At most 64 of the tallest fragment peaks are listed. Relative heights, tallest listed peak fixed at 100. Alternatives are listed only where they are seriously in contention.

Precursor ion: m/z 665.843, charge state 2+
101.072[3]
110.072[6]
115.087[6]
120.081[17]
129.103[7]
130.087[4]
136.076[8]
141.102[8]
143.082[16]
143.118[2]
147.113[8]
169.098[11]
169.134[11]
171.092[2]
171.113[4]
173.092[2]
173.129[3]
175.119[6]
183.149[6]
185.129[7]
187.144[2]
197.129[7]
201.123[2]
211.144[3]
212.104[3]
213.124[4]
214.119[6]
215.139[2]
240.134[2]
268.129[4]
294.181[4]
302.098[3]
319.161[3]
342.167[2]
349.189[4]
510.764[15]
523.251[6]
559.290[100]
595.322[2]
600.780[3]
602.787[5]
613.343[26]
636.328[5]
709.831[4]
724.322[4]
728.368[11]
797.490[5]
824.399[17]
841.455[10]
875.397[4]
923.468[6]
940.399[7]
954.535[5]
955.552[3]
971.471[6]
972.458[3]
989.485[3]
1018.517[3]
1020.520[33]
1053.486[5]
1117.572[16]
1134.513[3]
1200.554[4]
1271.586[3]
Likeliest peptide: AAAPPVGMLGFGDK (secure, 99%)
Chemical formula: C60H95N15O17S | Calculated monoisotopic mass: 1329.6751 Da | Share of listed intensity explained: 61% | Cleavages seen: 8 of 13
Peak assignments:
101.072[3] unassigned
110.072[6] unassigned
115.087[6] a2+
120.081[17] Imm-F
129.103[7] y1-H2O+
130.087[4] y1-NH3+
136.076[8] unassigned
141.102[8] int(AP-CO)
143.082[16] b2+
143.118[2] int(LG-CO)
147.113[8] y1+
169.098[11] int(AP)
169.134[11] int(PV-CO)
171.092[2] unassigned
171.113[4] int(LG)
173.092[2] unassigned
173.129[3] unassigned
175.119[6] unassigned
183.149[6] unassigned
185.129[7] unassigned
187.144[2] unassigned
197.129[7] int(PV)
201.123[2] unassigned
211.144[3] unassigned
212.104[3] unassigned
213.124[4] unassigned
214.119[6] b3+
215.139[2] unassigned
240.134[2] int(AAP)
268.129[4] unassigned
294.181[4] int(PPV)
302.098[3] unassigned
319.161[3] y3+
342.167[2] unassigned
349.189[4] unassigned
510.764[15] y10++
523.251[6] y5+
559.290[100] y11++
595.322[2] unassigned
600.780[3] unassigned
602.787[5] unassigned
613.343[26] unassigned
636.328[5] unassigned
709.831[4] unassigned
724.322[4] unassigned
728.368[11] unassigned
797.490[5] unassigned
824.399[17] y8+
841.455[10] unassigned
875.397[4] unassigned
923.468[6] y9+
940.399[7] unassigned
954.535[5] unassigned
955.552[3] unassigned
971.471[6] unassigned
972.458[3] unassigned
989.485[3] unassigned
1018.517[3] unassigned
1020.520[33] y10+
1053.486[5] unassigned
1117.572[16] y11+
1134.513[3] unassigned
1200.554[4] unassigned
1271.586[3] unassigned

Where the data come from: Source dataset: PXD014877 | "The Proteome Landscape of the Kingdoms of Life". The sample: organism: Gallus gallus; fraction: high-pH fraction 7. The sample was digested using trypsin. Peptides were fragmented with HCD and the spectra were recorded on Q Exactive.